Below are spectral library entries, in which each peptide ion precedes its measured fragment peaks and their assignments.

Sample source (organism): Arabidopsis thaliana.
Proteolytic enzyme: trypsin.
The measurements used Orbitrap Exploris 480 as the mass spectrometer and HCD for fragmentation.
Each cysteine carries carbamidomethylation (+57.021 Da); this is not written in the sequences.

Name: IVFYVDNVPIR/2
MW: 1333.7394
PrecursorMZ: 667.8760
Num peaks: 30
120.082 771 immonium F
129.103 413
133.044 129
136.077 671 immonium Y
149.046 163
173.130 95
175.119 232 y1
185.166 828 a2
204.244 97
204.392 101
207.881 98
213.161 740 b2
221.087 120
221.129 239
283.146 351 FY-CO internal
311.142 201 FY internal
341.020 112
355.069 166
359.030 273
360.031 305
360.230 115 b3
385.258 309 y3
436.093 101
598.372 434 y5
626.330 163
642.988 104
713.395 569 y6
812.469 776 y7
975.530 542 y8
1122.600 999 y9
Est. probability: 99%